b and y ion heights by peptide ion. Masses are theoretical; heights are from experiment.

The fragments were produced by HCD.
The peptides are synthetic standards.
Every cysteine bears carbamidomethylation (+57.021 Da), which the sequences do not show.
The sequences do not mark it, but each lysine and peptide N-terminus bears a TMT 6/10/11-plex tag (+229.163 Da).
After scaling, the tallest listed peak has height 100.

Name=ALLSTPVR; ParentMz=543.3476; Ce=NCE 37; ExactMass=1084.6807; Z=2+
peak_mz | rel. int. | label
175.1190 | 100 | y1
274.1874 | 2 | y2
301.2073 | 45 | b1
371.2401 | 17 | y3
414.2914 | 45 | b2
472.2878 | 6 | y4
527.3754 | 41 | b3
559.3198 | 19 | y5
614.4075 | 46 | b4
672.4039 | 25 | y6
715.4551 | 68 | b5
785.4880 | 33 | y7
812.5079 | 3 | b6
911.5764 | 20 | b7

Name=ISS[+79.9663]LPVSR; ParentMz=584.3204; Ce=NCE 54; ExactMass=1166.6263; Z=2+
peak_mz | rel. int. | label
175.1190 | 100 | y1
262.1510 | 21 | y2
343.2543 | 79 | b1
361.2194 | 7 | y3
430.2863 | 27 | b2
458.2722 | 30 | y4
571.3562 | 7 | y5

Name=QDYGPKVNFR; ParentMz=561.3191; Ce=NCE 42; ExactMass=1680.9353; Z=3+
peak_mz | rel. int. | label
120.0811 | 21 | imm. F
175.1190 | 51 | y1
322.1874 | 11 | y2
358.2288 | 29 | b1
436.2303 | 9 | y3
473.2557 | 100 | b2
495.3083 | 11 | y6²⁺
523.8190 | 15 | y7²⁺
535.2987 | 12 | y4
574.3292 | 46 | b6²⁺
605.3507 | 57 | y8²⁺
623.8635 | 10 | b7²⁺
636.3190 | 14 | b3
662.8642 | 11 | y9²⁺
680.8849 | 13 | b8²⁺
693.3405 | 24 | b4
754.4191 | 11 | b9²⁺
989.6094 | 3 | y6
1046.6309 | 6 | y7
1209.6942 | 2 | y8
1324.7211 | 3 | y9

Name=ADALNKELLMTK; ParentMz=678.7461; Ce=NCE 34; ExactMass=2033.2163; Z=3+
peak_mz | rel. int. | label
301.2073 | 17 | b1
376.2757 | 33 | y1
416.2343 | 67 | b2
477.3234 | 33 | y2
536.3318 | 33 | b6²⁺
600.3555 | 17 | b4
600.8531 | 83 | b7²⁺
608.3639 | 50 | y3
657.3951 | 100 | b8²⁺
713.9371 | 67 | b9²⁺
717.9413 | 17 | y8²⁺
721.4479 | 33 | y4
779.4574 | 17 | b10²⁺
810.0020 | 50 | y10²⁺
834.5320 | 17 | y5

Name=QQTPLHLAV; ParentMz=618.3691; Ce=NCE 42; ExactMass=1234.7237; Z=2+
peak_mz | rel. int. | label
118.0863 | 1 | y1
189.1234 | 4 | y2
358.2288 | 18 | b1
439.2664 | 3 | y4
467.7690 | 19 | b6²⁺
486.2874 | 28 | b2
524.3110 | 2 | b7²⁺
587.3350 | 64 | b3
684.3878 | 6 | b4
797.4719 | 100 | b5
934.5308 | 2 | b6

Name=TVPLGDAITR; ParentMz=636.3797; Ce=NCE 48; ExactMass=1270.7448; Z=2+
peak_mz | rel. int. | label
175.1190 | 64 | y1
276.1666 | 13 | y2
331.2179 | 100 | b1
389.2507 | 5 | y3
430.2863 | 74 | b2
460.2878 | 67 | y4
527.3391 | 2 | b3
575.3148 | 3 | y5
632.3362 | 5 | y6
640.4232 | 5 | b4
697.4446 | 3 | b5
745.4203 | 3 | y7
812.4716 | 24 | b6
842.4730 | 11 | y8
883.5087 | 4 | b7
941.5414 | 2 | y9

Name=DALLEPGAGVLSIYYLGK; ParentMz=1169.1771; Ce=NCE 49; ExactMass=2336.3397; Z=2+
peak_mz | rel. int. | label
345.1971 | 92 | b1
376.2757 | 8 | y1
416.2343 | 100 | b2
433.2972 | 13 | y2
529.3184 | 70 | b3
546.3813 | 6 | y3
642.4024 | 23 | b4
709.4446 | 4 | y4
771.4450 | 24 | b5
872.5079 | 2 | y5
925.5192 | 2 | b7
996.5563 | 2 | b8
1053.5778 | 3 | b9

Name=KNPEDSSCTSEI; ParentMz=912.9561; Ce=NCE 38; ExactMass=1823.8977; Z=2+
peak_mz | rel. int. | label
132.1019 | 7 | y1
261.1445 | 3 | y2
348.1765 | 3 | y3
565.3163 | 55 | b6²⁺
587.4281 | 55 | b1
608.8323 | 65 | b7²⁺
688.8477 | 100 | b8²⁺
701.4710 | 72 | b2
739.3715 | 72 | b9²⁺
782.8875 | 48 | b10²⁺
847.4088 | 48 | b11²⁺
927.5664 | 17 | b4
1042.5934 | 48 | b5
1124.4412 | 7 | y10
1129.6254 | 14 | b6
1216.6573 | 14 | b7
1376.6880 | 3 | b8

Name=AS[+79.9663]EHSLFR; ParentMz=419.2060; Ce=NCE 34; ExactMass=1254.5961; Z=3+
peak_mz | rel. int. | label
175.1190 | 44 | y1
301.2073 | 6 | b1
322.1874 | 18 | y2
330.1848 | 13 | y5²⁺
367.6572 | 1 | b4²⁺
435.2714 | 33 | y3
522.3035 | 100 | y4
659.3624 | 7 | y5

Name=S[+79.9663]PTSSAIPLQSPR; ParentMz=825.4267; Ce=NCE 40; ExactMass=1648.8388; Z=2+
peak_mz | rel. int. | label
175.1190 | 56 | y1
272.1717 | 42 | y2
359.2037 | 34 | y3
397.1686 | 79 | b1
487.2623 | 14 | y4
697.3992 | 100 | y6
810.4832 | 23 | y7
840.3702 | 8 | b6
881.5203 | 17 | y8
953.4542 | 12 | b7
968.5524 | 26 | y9
1055.5844 | 30 | y10
1156.6321 | 15 | y11
1253.6848 | 77 | y12

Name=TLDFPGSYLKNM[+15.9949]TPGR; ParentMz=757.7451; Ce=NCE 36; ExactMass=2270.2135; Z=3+
peak_mz | rel. int. | label
175.1190 | 26 | y1
232.1404 | 2 | y2
329.1932 | 34 | y3
331.2179 | 22 | b1
430.2408 | 9 | y4
444.3019 | 10 | b2
559.3289 | 100 | b3
581.3342 | 3 | y8²⁺
691.3192 | 2 | y6
706.3973 | 35 | b4
783.4190 | 11 | y12²⁺
790.9581 | 19 | b10²⁺
847.9796 | 11 | b11²⁺
856.9532 | 19 | y13²⁺
860.4716 | 8 | b6
921.4973 | 4 | b12²⁺
947.5035 | 12 | b7
971.0087 | 4 | y15²⁺
972.0211 | 7 | b13²⁺
1048.5770 | 7 | y7
1049.0582 | 6 | b15²⁺
1110.5669 | 7 | b8
1223.6510 | 4 | b9
1565.8307 | 2 | y12